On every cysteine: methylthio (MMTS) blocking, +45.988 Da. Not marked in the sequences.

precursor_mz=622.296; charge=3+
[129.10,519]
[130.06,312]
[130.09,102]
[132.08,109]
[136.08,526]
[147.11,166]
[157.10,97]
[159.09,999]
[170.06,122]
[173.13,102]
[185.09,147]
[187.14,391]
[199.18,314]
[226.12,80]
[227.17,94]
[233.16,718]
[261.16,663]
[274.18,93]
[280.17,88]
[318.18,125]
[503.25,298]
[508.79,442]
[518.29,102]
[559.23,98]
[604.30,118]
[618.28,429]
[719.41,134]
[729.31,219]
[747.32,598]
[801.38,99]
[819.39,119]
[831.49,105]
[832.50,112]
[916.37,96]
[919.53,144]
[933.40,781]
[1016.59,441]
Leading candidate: IFIDDSQIWEDGQGNK (secure)
Modifications: none
Chemical formula: C82H121N21O29
Backbone bonds with an ion: 9 of 15
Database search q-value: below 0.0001
From protein: DNA-directed RNA polymerase I subunit RPA135 (RPA135, P22138)
Organism: Saccharomyces cerevisiae
Assigned peaks: 129.10 y1-H2O, 130.09 y1-NH3, 147.11 y1, 159.09 imm. W, 233.16 a2, 261.16 b2, 318.18 y3, 503.25 y5, 604.30 b5, 618.28 y6, 729.31 y7-H2O, 747.32 y7, 801.38 b7-H2O, 819.39 b7, 916.37 y8-NH3, 933.40 y8

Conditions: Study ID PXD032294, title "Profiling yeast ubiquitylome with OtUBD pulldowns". The analysed material came from Saccharomyces cerevisiae. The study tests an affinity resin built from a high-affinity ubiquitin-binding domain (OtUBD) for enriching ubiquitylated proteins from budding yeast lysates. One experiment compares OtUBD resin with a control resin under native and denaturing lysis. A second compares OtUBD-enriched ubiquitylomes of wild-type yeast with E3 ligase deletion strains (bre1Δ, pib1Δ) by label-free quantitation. Digestion protease: trypsin. MS used: Q Exactive.